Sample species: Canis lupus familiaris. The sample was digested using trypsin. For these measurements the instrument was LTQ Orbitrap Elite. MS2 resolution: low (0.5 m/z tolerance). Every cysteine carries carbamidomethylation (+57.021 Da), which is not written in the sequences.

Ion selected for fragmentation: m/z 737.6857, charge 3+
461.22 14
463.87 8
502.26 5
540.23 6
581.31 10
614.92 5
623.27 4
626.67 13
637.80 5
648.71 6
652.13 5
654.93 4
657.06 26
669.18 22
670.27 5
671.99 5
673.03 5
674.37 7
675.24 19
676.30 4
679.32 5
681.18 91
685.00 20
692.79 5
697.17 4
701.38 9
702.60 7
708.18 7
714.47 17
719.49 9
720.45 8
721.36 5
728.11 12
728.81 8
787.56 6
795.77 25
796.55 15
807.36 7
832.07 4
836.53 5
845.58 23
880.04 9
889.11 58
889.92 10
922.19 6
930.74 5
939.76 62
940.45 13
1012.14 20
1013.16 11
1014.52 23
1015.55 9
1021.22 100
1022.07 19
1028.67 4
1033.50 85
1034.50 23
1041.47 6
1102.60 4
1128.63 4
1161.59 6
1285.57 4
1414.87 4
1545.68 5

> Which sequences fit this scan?
AVYTSVYDKEEEKEGNHGR (99%)

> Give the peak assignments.
y(8)++ 463.87; y(5)+ 540.23; y(16)+++ 626.67; y(11)++ 657.06; y(6)+ 669.18; y(6)+ 13C 670.27; y(17)+++ 681.18; y(12)++ 714.47; y(13)++ 795.77; y(14)++ 845.58; y(15)-H2O++ 880.04; y(15)++ 889.11; b(16)++ 922.19; y(16)++ 939.76; y(17)-H2O++ 1012.14; y(17)++ 1021.22; b(11)+ 1285.57